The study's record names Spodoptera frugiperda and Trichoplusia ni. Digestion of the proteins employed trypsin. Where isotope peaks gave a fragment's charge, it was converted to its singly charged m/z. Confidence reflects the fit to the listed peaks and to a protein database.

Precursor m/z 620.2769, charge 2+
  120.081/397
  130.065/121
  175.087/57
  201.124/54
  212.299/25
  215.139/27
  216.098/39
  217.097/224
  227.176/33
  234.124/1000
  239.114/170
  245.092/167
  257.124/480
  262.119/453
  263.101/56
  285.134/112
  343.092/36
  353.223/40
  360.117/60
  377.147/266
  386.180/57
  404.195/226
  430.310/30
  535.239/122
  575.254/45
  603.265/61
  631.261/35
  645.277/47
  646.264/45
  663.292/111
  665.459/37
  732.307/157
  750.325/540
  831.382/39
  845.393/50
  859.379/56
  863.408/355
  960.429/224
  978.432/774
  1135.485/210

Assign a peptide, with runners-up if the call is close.
  NFDLSQMFHT 99%

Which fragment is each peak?
y2 +HT	257.124
y3 +F	404.195
y4 +M	535.239
y5 +Q	663.292
y6 +S	750.325
y7 +L	863.408
y8 +D	978.432
b2 +NF	262.119
b3 +D	377.147
y2-H2O	239.114
y3-H2O	386.180
y5-H2O	645.277
y5-NH3	646.264
y6-H2O	732.307
y7-H2O	845.393
y8-H2O	960.429
b2-NH3	245.092
b3-NH3	360.117
a2	234.124
int LS	201.124
int SQ	216.098
int FD	263.101
int FH	285.134
immonium F	120.081